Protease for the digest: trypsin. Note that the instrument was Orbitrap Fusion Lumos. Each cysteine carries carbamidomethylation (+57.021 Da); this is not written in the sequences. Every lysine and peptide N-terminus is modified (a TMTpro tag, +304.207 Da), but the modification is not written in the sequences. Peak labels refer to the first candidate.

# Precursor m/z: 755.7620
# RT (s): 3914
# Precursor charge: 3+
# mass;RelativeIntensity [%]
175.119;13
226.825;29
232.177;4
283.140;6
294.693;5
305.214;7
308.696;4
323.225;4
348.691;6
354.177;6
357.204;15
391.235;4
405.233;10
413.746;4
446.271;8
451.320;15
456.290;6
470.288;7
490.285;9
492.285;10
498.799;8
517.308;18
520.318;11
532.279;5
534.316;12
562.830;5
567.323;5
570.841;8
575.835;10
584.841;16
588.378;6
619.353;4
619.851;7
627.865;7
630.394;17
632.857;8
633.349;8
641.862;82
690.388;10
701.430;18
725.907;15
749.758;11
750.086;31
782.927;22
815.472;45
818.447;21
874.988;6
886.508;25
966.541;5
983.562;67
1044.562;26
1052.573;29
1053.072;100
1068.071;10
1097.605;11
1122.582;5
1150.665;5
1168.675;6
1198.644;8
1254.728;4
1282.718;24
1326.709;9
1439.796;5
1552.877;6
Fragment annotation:
175.119 → y1
446.271 → y4
517.308 → y5
630.394 → y6
701.430 → y7
815.472 → y8
886.508 → y9
983.562 → y10
492.285 → y10^2+
1097.605 → y11
1198.644 → y12
1326.709 → y14
1439.796 → y15
1552.877 → y16
357.204 → b3^2+
413.746 → b4^2+
470.288 → b5^2+
498.799 → b6^2+
534.316 → b7^2+
1168.675 → b8
584.841 → b8^2+
1282.718 → b9
641.862 → b9^2+
690.388 → b10^2+
725.907 → b11^2+
782.927 → b12^2+
818.447 → b13^2+
874.988 → b14^2+
966.541 → y10-NH3
348.691 → b3-NH3^2+
405.233 → b4-NH3^2+
490.285 → b6-NH3^2+
1150.665 → b8-H2O
575.835 → b8-H2O^2+
632.857 → b9-H2O^2+
633.349 → b9-NH3^2+
1254.728 → a9
749.758 → parent-H2O^3+
750.086 → parent-NH3^3+
283.140 → internal-NPA
354.177 → internal-PANA
305.214 → whole tag
Best candidate: HRDLLGATNPANALAGTLR
Conf.: very strong
Elemental formula: C91[13C]7H166N30[15N]2O29
Precursor error: -1.4 ppm
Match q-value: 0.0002
Neutral mass: 2264.264 Da